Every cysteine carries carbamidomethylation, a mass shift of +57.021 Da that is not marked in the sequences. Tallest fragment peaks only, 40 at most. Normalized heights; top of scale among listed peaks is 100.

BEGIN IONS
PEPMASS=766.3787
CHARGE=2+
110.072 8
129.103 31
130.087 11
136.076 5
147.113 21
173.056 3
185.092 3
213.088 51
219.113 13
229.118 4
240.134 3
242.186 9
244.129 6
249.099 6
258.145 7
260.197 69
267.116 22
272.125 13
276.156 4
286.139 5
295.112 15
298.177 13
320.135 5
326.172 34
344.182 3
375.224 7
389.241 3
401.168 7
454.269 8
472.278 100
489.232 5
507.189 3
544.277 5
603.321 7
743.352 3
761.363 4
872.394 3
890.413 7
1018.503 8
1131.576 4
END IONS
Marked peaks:
147.113 → y1 +K
276.156 → y2 +E
389.241 → y3 +L
761.363 → y6 +DEQ
890.413 → y7 +E
1018.503 → y8 +K
173.056 → b2 +DG
272.125 → b3 +V
401.168 → b4 +E
129.103 → y1-H2O
130.087 → y1-NH3
258.145 → y2-H2O
743.352 → y6-H2O
872.394 → y7-H2O
244.129 → a3
Assignment: DGVELKEDEQLEK
Confidence in the match: 99%
Modified residues: none
Calculated monoisotopic mass: 1530.7413 Da
Bonds covered: 9 of 12
From protein: Proteasome subunit beta (pcb-7, Q7S0B8)
Location: 239-251
Protein's organism: Neurospora crassa

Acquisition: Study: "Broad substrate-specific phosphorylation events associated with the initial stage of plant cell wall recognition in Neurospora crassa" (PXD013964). This sample is of Neurospora crassa origin. Conditions of this sample: strain: FGSC 2489; genotype: wild type; medium: Vogel's salts, pre-grown on 2% sucrose; treatment: cellobiose; dose: 0.5%; time: 2 minute. Proteins were proteolysed with trypsin. Data were collected on Q Exactive.